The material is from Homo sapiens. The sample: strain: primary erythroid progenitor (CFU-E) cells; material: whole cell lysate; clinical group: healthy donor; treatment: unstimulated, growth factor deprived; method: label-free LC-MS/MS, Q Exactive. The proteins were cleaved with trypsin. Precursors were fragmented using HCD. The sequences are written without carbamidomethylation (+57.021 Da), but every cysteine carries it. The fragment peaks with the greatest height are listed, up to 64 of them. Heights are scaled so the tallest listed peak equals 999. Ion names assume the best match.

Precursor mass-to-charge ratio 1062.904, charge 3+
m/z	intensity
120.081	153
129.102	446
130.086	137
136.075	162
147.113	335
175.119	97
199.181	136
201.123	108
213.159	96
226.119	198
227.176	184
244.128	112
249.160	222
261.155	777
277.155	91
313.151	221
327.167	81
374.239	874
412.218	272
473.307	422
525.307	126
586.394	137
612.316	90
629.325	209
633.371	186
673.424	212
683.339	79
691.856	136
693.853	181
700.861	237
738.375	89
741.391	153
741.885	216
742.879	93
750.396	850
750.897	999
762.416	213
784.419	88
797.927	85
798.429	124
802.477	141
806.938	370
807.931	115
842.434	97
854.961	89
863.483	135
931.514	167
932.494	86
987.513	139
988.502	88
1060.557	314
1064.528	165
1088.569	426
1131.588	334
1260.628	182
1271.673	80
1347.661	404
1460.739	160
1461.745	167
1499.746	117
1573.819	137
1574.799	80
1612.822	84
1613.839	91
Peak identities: 129.102 (y1-H2O), 130.086 (y1-NH3), 136.075 (imm Y), 147.113 (y1), 199.181 (int. II-CO), 201.123 (int. SL), 213.159 (int. VI), 226.119 (int. PQ), 227.176 (int. II), 244.128 (y2-NH3), 249.160 (a2), 261.155 (y2), 277.155 (b2), 313.151 (int. PTN), 327.167 (int. PQT), 374.239 (y3), 412.218 (int. PTNV), 473.307 (y4), 586.394 (y5), 633.371 (b5), 673.424 (y6), 691.856 (b12-H2O^2+), 700.861 (b12^2+), 741.391 (b13-H2O^2+), 741.885 (b13-NH3^2+), 750.396 (b13^2+), 750.897 (b13^2+ isotope), 762.416 (b6), 797.927 (b14-H2O^2+), 798.429 (b14-NH3^2+), 806.938 (b14^2+), 842.434 (b7-NH3), 854.961 (b15-NH3^2+), 863.483 (b15^2+), 931.514 (y8), 1060.557 (y9), 1088.569 (b9), 1131.588 (y10), 1260.628 (y11), 1347.661 (y12), 1460.739 (y13), 1461.745 (y13 isotope), 1573.819 (y14)
Rank 1: IYSLREPQTPTNVIILSEAEEESLVLNK isolated at M+1
Reliability: 0.90
Calculated monoisotopic mass: 3184.6867 Da; Bond coverage: 19 of 27; Protein: Nuclear pore complex protein Nup88 (NUP88, Q99567); Position in protein: 199-226